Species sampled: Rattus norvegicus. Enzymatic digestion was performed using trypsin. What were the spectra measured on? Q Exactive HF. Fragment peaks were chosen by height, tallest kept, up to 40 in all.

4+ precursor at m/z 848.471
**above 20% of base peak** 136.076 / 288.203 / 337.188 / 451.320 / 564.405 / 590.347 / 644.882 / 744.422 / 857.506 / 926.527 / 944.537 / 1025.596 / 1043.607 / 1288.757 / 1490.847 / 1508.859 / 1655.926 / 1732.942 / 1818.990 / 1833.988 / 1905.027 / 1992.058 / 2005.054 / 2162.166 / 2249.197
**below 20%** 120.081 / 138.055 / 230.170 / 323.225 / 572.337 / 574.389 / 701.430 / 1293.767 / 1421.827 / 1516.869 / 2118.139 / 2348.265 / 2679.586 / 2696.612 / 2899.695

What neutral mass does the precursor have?
(m/z − 1.00728) × 4 = 3389.855 Da.

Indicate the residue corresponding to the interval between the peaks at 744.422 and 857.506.
The interval measures 113.084 and matches leucine or isoleucine (L/I), residue mass 113.084.

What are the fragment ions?
288.203 (y2), 572.337 (b3-H2O), 590.347 (b3), 644.882 (y8²⁺), 701.430 (y9²⁺), 744.422 (b5), 857.506 (b6), 926.527 (b7-H2O), 944.537 (b7), 1025.596 (b8-H2O), 1043.607 (b8), 1288.757 (y8), 1516.869 (y10), 1732.942 (y12), 1833.988 (y13), 1905.027 (y14), 1992.058 (y15), 2162.166 (y17), 2249.197 (y18), 2348.265 (y19)

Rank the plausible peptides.
[TMTpro]-PSTPGLSVVSGISATSEDIPNK[TMTpro]IEDLR (confidence 99%)

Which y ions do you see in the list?
y2, y8, y9, y10, y12, y13, y14, y15, y17, y18 and y19.

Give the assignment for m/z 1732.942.
Peak at m/z 1732.942, assigned y12: the last 12 residues (SEDIPNKIEDLR), charge 1+.

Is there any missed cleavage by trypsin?
Uncut after K22; total 1.

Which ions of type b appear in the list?
b3, b5, b6, b7 and b8.